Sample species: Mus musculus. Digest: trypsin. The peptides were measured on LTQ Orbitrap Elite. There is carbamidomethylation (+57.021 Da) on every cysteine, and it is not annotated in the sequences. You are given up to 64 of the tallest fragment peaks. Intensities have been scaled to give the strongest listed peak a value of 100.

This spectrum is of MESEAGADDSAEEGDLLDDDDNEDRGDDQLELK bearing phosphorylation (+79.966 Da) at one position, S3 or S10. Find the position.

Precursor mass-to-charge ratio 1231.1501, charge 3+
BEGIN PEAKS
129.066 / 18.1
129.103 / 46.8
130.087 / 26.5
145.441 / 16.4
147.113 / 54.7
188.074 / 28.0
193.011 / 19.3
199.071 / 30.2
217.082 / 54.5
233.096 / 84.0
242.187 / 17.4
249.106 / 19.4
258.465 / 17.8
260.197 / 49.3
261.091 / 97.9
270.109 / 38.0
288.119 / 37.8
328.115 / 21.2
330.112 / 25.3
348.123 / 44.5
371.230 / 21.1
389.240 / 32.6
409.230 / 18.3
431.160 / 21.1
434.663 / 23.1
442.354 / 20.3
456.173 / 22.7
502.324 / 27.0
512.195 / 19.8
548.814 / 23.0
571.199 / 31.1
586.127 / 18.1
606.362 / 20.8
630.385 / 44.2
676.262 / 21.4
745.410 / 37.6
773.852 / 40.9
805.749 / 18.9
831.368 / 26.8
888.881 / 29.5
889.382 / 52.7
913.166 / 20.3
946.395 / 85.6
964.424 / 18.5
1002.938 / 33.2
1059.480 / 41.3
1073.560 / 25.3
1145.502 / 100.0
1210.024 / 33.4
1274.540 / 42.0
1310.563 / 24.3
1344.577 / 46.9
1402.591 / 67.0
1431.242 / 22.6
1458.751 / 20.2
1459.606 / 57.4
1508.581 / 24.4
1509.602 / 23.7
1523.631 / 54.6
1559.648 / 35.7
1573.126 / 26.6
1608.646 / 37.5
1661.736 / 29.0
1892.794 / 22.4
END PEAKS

Localization to S10 is in line with b3 at 348.123, b7 at 676.262 and y26^2+ at 1508.581; localization to S3 is not. It sits on S10: MESEAGADDS(ph)AEEGDLLDDDDNEDRGDDQLELK.

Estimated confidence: 99%
Peak identities: y1 at 147.11 | y2 at 260.20 | y3 at 389.24 | y4 at 502.32 | y5 at 630.39 | y6 at 745.41 | y9 at 1073.56 | y13^2+ at 773.85 | y14 at 1661.74 | y14^2+ at 831.37 | y15^2+ at 888.88 | y16^2+ at 946.40 | y17^2+ at 1002.94 | y18^2+ at 1059.48 | y20^2+ at 1145.50 | y21^2+ at 1210.02 | y22^2+ at 1274.54 | y26^2+ at 1508.58 | b2 at 261.09 | b3 at 348.12 | b7 at 676.26 | y1-18 at 129.10 | y1-17 at 130.09 | y2-18 at 242.19 | y3-18 at 371.23 | y24-98^2+ at 1344.58 | y26-98^2+ at 1459.61 | y28-98^2+ at 1523.63 | b3-18 at 330.11 | a2 at 233.10 | int AG at 129.07 | int ES-18 at 199.07 | int ES at 217.08 | int SEA-18 at 270.11 | int SEA at 288.12 | y15^2+ iso1 at 889.38